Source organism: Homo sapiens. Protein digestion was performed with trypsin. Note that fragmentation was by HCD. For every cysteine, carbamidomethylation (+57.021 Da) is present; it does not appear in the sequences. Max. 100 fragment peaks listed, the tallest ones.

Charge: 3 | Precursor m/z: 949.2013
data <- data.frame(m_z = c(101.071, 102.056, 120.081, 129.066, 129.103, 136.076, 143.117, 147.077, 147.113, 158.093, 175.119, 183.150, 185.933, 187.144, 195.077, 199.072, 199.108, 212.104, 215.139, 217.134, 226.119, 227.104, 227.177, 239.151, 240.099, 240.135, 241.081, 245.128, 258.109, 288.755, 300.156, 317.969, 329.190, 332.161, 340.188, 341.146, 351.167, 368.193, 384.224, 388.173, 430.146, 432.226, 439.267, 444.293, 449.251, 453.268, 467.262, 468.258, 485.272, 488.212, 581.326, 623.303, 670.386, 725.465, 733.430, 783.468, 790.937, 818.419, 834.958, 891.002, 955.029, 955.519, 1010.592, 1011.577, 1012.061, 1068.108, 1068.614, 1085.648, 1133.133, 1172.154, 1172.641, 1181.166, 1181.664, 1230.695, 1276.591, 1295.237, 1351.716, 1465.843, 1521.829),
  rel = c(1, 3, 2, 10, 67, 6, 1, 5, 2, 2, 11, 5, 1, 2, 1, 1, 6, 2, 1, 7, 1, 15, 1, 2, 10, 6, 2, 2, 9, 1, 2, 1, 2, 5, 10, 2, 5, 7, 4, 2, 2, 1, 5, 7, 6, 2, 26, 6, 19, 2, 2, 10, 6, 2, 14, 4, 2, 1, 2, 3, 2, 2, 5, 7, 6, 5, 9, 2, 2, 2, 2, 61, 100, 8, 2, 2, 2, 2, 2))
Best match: EQKVPEILQLSDALRDNILPELGVR (99%)
PTMs: none | Theoretical neutral mass: 2844.5709 Da | Precursor mass error: +3.9 ppm | Share of listed intensity explained: 60% | Cleavages seen: 14 of 24 | Protein: Cysteine--tRNA ligase, cytoplasmic (CARS1, P49589) | Location: 604-628
Fragment annotation:
* 1181.664 = y21++ 13C
* 1181.166 = y21++
* 467.262 = b4-H2O+
* 485.272 = b4+
* 733.430 = y13++
* 175.119 = y1+
* 240.099 = b2-H2O+
* 340.188 = internal PEI
* 258.109 = b2+
* 1068.614 = y19++ 13C
* 1230.695 = y22++
* 368.193 = b3-H2O+
* 444.293 = y4+
* 1011.577 = y18++
* 670.386 = y6+
* 1068.108 = y19++
* 1010.592 = y9+
* 783.468 = y7+
* 102.056 = a1+
* 891.002 = y16++
* 1172.641 = y21-NH3++
* 241.081 = b2-NH3+
* 955.029 = y17++
* 1172.154 = y21-H2O++
* 300.156 = internal DAL
* 1465.843 = y13+
* 790.937 = y14++
* 581.326 = b10-NH3++
* 453.268 = internal PEIL
* 158.093 = y1-NH3+
* 101.071 = immonium Q